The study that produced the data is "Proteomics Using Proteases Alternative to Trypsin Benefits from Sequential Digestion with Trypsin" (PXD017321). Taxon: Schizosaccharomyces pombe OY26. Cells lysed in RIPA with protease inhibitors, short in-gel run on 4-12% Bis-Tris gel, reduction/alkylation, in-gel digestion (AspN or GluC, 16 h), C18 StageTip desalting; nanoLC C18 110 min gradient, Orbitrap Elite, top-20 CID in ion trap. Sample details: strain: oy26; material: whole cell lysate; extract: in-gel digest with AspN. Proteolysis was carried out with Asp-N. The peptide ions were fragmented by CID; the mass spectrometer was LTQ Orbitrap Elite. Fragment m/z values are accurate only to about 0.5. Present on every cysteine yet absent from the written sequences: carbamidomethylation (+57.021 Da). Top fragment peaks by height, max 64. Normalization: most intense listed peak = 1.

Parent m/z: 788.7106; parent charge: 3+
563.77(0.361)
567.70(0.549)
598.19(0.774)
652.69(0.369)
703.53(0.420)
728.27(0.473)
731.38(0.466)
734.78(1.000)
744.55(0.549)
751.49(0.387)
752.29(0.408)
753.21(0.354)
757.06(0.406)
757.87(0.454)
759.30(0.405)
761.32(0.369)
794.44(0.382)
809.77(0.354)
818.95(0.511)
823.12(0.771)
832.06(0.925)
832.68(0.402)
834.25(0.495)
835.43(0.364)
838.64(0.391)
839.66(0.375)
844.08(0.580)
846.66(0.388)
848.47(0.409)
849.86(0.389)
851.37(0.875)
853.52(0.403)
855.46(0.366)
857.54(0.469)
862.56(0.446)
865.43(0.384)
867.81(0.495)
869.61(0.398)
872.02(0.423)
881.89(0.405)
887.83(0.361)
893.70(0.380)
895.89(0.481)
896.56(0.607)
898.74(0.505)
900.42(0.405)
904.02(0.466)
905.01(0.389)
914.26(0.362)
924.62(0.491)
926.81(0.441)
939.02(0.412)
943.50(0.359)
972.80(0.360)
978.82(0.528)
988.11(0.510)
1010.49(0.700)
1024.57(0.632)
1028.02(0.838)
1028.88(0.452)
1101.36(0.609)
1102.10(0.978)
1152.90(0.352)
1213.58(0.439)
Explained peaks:
| m/z | ion |
|---|---|
| 728.27 | y7 |
| 1024.57 | b10 |
| 818.95 | b16^2 |
| 869.61 | b17^2 |
| 1028.02 | b20^2 |
Match: DANPATHAFVTSPDIVTAM[Oxidation]VFSG - 0.90
Molecular formula: C104H158N26O35S
Precursor mass error: -0.2 ppm
Species: Schizosaccharomyces pombe
Neutral mass: 2363.110 Da
Stretches of unproven order: D1-V10, T11-V16, A18-V20, F21-G23